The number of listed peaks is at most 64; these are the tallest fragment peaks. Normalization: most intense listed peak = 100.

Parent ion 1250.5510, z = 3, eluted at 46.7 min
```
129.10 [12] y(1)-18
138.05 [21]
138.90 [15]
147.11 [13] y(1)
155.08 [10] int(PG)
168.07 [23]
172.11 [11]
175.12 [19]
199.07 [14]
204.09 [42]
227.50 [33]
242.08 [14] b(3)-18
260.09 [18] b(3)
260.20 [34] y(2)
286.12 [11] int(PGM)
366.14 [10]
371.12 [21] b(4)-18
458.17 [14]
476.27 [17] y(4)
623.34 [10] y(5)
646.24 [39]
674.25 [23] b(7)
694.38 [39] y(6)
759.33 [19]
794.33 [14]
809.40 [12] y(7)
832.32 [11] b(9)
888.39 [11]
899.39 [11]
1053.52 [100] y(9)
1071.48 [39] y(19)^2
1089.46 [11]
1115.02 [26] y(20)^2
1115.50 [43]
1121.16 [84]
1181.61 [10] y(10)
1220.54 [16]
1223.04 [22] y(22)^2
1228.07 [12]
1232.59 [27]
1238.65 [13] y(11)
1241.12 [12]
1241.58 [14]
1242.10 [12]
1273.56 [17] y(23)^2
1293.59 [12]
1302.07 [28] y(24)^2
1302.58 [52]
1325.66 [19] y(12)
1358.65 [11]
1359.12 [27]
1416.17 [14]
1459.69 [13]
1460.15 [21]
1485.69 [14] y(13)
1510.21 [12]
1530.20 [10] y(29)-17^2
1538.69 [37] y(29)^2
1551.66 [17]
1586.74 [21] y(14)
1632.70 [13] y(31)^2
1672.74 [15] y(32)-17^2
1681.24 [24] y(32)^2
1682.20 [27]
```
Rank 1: GDSEPGMGTSDLGTSESPAEEETC(+57.02)SGKPFDAFTDLK, 0.90
Precursor mass error: +11.5 ppm
Matched intensity: 47%
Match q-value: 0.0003
Organism: Bos taurus
Residues the ladder does not order: G1-S3, G6-M7, G8-T9, S10-L12, S15-E16, P18-E22, P28-F29, T33-D34

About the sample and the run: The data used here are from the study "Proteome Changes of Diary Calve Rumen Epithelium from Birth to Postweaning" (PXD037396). The material is from Bos taurus. Recorded for this sample: strain: Holstein; material: rumen epithelium. The protease here was trypsin. Spectra were recorded on Q Exactive HF using HCD fragmentation.